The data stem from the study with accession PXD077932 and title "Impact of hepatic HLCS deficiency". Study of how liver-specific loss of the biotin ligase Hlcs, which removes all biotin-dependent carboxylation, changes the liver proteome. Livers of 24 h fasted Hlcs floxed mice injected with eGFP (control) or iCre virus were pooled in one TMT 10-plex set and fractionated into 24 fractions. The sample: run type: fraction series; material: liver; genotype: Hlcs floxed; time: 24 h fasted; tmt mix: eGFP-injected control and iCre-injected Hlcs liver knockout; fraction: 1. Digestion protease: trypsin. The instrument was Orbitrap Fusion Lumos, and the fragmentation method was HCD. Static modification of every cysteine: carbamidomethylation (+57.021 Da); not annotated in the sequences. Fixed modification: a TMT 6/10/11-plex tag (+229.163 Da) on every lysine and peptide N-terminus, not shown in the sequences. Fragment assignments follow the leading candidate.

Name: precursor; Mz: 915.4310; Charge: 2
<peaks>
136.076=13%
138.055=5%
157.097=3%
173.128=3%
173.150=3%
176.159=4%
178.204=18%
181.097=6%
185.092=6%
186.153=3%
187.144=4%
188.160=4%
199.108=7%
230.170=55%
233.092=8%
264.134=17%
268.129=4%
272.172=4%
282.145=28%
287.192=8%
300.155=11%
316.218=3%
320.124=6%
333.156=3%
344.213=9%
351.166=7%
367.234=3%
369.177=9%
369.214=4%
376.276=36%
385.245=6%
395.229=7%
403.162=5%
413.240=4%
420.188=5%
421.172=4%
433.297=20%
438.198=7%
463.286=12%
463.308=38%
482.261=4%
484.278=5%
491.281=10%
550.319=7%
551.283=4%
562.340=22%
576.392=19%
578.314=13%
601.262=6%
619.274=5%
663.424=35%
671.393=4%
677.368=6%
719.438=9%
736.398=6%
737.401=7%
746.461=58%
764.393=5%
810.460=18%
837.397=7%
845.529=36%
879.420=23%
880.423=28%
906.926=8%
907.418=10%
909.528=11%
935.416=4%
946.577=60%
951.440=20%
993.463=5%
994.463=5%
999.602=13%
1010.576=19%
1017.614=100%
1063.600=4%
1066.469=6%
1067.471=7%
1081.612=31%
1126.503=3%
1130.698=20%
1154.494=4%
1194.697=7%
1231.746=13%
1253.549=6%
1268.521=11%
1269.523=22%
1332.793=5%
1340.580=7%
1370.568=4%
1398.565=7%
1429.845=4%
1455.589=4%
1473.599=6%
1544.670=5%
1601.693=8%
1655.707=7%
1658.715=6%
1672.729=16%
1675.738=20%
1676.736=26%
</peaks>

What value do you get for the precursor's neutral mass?
Applying (m/z − 1.00728) × 2 yields 1828.847 Da.

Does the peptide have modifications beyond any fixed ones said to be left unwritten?
No modification to report.

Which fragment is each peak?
[(230.170, "tag ion"), (287.192, "b1"), (316.218, "a2"), (344.213, "b2"), (376.276, "y1"), (433.297, "y2"), (463.286, "a3"), (491.281, "b3"), (550.319, "a4"), (562.340, "y3"), (578.314, "b4"), (677.368, "y4"), (736.398, "a5"), (764.393, "b5"), (837.397, "y5"), (879.420, "b6"), (951.440, "y6"), (993.463, "b7"), (994.463, "b7 isotope"), (1066.469, "y7"), (1067.471, "y7 isotope"), (1268.521, "b9")]

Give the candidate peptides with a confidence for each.
GGFSWDNCDEGK
Confidence: high

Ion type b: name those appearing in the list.
b1, b2, b3, b4, b5, b6, b7 and b9.

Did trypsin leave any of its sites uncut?
No site was missed.

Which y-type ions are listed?
y1, y2, y3, y4, y5, y6 and y7.

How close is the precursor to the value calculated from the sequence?
Calc. m/z 915.4301, error +1.0 ppm.